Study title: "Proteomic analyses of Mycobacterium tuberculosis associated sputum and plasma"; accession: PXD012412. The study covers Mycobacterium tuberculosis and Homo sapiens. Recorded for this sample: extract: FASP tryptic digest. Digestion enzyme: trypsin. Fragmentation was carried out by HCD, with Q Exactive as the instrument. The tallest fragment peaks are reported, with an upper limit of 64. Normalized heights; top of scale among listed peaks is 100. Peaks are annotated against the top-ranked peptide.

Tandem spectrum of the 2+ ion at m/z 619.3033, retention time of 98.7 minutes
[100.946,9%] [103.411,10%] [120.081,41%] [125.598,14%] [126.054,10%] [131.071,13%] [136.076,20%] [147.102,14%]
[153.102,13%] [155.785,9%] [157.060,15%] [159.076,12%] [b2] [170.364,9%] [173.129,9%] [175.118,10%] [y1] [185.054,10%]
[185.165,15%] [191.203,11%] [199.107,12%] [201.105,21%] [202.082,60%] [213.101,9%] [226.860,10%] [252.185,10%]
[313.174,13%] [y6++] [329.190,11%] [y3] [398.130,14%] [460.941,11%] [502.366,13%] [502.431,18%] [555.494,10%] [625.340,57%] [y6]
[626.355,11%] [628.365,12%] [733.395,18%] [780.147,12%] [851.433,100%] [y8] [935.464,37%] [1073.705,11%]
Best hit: SAPMPEPQAPGR
Probability: 80%
Other candidates: none close